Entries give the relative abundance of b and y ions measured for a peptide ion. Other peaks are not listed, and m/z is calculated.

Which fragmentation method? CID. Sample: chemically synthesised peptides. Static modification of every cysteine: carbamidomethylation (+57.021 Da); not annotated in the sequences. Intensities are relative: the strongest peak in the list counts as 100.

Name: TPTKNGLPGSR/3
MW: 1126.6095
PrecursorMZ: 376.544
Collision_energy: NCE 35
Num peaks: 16
175.119 1 y1
199.108 3 b2
208.616 53 y4++
262.151 2 y2
319.172 11 y3
350.690 2 y7++
356.703 65 b7++
405.229 2 b8++
414.738 2 y8++
416.225 100 y4
428.250 2 b4
465.262 7 y9++
513.788 6 y10++
542.293 1 b5
599.315 1 b6
712.399 15 b7

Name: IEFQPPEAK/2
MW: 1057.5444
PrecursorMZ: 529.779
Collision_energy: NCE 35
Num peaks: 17
218.150 4 y2
243.134 47 b2
271.153 1 y5++
347.193 2 y3
390.202 13 b3
408.716 29 y7++
444.245 15 y4
473.237 19 y8++
518.261 42 b4
541.298 100 y5
615.314 3 b5
669.357 18 y6
712.366 1 b6
816.425 94 y7
841.409 7 b7
912.446 3 b8
945.468 4 y8

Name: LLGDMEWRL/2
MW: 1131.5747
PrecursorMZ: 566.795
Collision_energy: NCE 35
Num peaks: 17
227.175 19 b2
284.197 3 b3
288.203 8 y2
399.224 8 b4
453.711 2 y7++
474.282 18 y3
501.247 30 b8++
510.253 13 y8++
530.264 6 b5
603.325 14 y4
659.307 7 b6
734.365 17 y5
845.386 4 b7
849.392 6 y6
906.414 100 y7
1001.487 2 b8
1019.498 5 y8

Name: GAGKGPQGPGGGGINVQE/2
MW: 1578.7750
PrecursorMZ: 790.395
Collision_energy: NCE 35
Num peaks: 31
276.119 19 y2
314.182 7 b4
371.204 4 b5
375.187 6 y3
432.720 3 b11++
468.257 12 b6
489.230 15 y4
596.315 66 b7
602.314 8 y5
603.305 4 b15++
653.337 54 b8
659.336 13 y6
697.855 6 y15++
716.357 84 y7
726.365 100 y16++
750.389 9 b9
761.884 9 y17++
773.379 51 y8
807.411 10 b10
830.400 4 y9
864.432 17 b11
921.454 16 b12
927.453 52 y10
978.475 9 b13
984.474 98 y11
1091.559 70 b14
1112.533 2 y12
1205.602 30 b15
1209.586 16 y13
1266.607 43 y14
1304.671 97 b16

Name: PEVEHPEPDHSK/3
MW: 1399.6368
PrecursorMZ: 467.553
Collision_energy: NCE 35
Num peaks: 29
147.113 3 y1
186.106 1 y3++
227.103 46 b2
234.145 8 y2
243.619 6 y4++
292.145 3 y5++
296.640 8 b5++
326.171 7 b3
345.166 5 b6++
356.667 2 y6++
371.204 28 y3
405.193 94 y7++
409.688 72 b7++
458.214 17 b8++
473.723 8 y8++
486.231 4 y4
515.727 28 b9++
538.244 8 y9++
583.283 81 y5
584.257 60 b10++
587.778 39 y10++
592.273 100 b5
627.773 23 b11++
652.299 35 y11++
689.325 1 b6
712.326 4 y6
809.379 11 y7
818.368 5 b7
1030.448 2 b9

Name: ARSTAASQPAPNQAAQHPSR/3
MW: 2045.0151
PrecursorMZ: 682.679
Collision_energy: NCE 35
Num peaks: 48
248.635 1 y4++
262.151 2 y2
279.653 4 b6++
323.169 5 b7++
348.183 2 y6++
359.204 44 y3
383.701 3 y7++
387.199 7 b8++
416.225 5 b4
435.725 17 b9++
447.731 6 y8++
471.244 16 b10++
487.262 7 b5
496.263 23 y4
504.752 4 y9++
519.770 3 b11++
553.279 100 y10++
558.299 19 b6
576.791 4 b12++
588.797 1 y11++
624.321 14 y5
637.323 88 y12++
640.821 10 b13++
645.331 12 b7
676.339 10 b14++
695.358 27 y6
711.858 4 b15++
744.869 9 y14++
766.395 32 y7
773.390 93 b8
775.887 11 b16++
780.387 2 y15++
815.906 2 y16++
844.417 50 b17++
870.443 1 b9
892.943 3 b18++
894.454 10 y8
909.946 4 y18++
936.459 5 b19++
941.480 94 b10
1008.497 7 y9
1105.550 92 y10
1152.576 3 b12
1176.587 7 y11
1273.640 10 y12
1351.671 1 b14
1422.708 1 b15
1550.767 4 b16

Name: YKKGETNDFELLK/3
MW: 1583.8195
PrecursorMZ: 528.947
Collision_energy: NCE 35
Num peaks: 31
187.144 2 y3++
210.634 4 b3++
239.145 2 b4++
251.665 2 y4++
260.197 6 y2
292.166 10 b2
303.666 2 b5++
325.200 3 y5++
354.190 5 b6++
373.281 14 y3
382.713 11 y6++
411.211 20 b7++
420.261 5 b3
439.735 6 y7++
468.725 27 b8++
477.282 7 b4
490.258 100 y8++
502.324 25 y4
542.259 4 b9++
554.780 2 y9++
583.290 2 y10++
606.325 13 b5
647.338 30 y11++
649.392 54 y5
663.322 29 b11++
707.372 8 b6
711.385 16 y12++
719.864 15 b12++
764.419 39 y6
821.415 4 b7
936.442 2 b8

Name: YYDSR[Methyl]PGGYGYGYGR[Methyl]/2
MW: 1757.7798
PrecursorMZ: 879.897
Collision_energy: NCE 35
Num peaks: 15
442.161 1 b3
530.746 3 y10++
615.804 1 y11++
659.320 100 y12++
686.326 1 y6
699.310 3 b5
716.834 2 y13++
849.389 3 y7
853.384 2 b7
910.405 1 b8
1060.485 21 y10
1130.490 1 b10
1350.575 1 b12
1513.638 1 b13
1570.660 2 b14

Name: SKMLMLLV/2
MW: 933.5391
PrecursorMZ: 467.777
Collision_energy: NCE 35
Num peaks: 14
216.134 17 b2
231.170 33 y2
344.254 32 y3
347.175 4 b3
352.695 6 b6++
409.237 100 b7++
424.261 11 y7++
460.259 51 b4
475.295 26 y4
588.379 4 y5
591.299 53 b5
704.383 47 b6
719.419 20 y6
817.467 76 b7

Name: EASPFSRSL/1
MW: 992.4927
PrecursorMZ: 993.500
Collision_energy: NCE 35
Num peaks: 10
385.172 1 b4
462.267 4 y4
532.240 2 b5
609.336 2 y5
619.272 2 b6
706.388 19 y6
775.373 39 b7
793.420 11 y7
862.405 26 b8
864.457 100 y8

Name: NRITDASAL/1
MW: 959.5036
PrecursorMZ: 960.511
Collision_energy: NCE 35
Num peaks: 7
384.235 1 b3
485.283 3 b4
600.310 100 b5
671.347 4 b6
758.379 3 b7
829.416 9 b8
846.468 2 y8

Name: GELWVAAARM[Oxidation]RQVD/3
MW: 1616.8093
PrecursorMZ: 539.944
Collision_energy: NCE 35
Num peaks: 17
187.071 7 b2
300.155 9 b3
410.708 2 y6++
446.227 5 y7++
477.761 56 b9++
481.745 9 y8++
486.235 11 b4
517.273 25 y4
566.798 41 y10++
585.303 5 b5
656.340 3 b6
659.838 58 y11++
664.308 1 y5
693.359 2 b12++
716.380 100 y12++
727.377 4 b7
742.893 7 b13++

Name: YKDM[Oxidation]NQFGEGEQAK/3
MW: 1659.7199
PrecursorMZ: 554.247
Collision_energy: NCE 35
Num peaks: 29
218.150 3 y2
292.166 8 b2
331.161 3 y6++
334.639 3 b5++
346.208 3 y3
359.672 7 y7++
398.668 24 b6++
407.193 2 b3
433.206 17 y8++
472.203 45 b7++
475.251 7 y4
497.235 5 y9++
500.713 11 b8++
532.273 59 y5
565.235 11 b9++
593.745 5 b10++
627.775 2 y11++
658.267 3 b11++
661.315 25 y6
668.271 5 b5
685.288 16 y12++
718.337 100 y7
722.296 4 b12++
749.336 7 y13++
757.814 6 b13++
796.329 15 b6
865.405 29 y8
943.398 5 b7
1000.419 2 b8

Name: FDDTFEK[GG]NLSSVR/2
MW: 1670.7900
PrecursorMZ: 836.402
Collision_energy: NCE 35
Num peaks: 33
263.103 3 b2
274.187 3 y2
361.219 29 y3
378.130 10 b3
448.251 60 y4
479.177 12 b4
499.217 6 b7++
523.783 3 y8++
556.238 3 b8++
561.336 34 y5
597.317 17 y9++
612.780 4 b9++
626.246 21 b5
647.841 41 y10++
656.296 7 b10++
675.378 85 y6
699.812 4 b11++
705.355 55 y11++
749.346 12 b12++
755.288 14 b6
762.868 28 y12++
917.516 54 y7
997.426 30 b7
1046.559 100 y8
1111.469 11 b8
1193.627 33 y9
1224.553 38 b9
1294.675 16 y10
1311.585 25 b10
1398.617 7 b11
1409.702 3 y11
1497.686 18 b12
1524.729 2 y12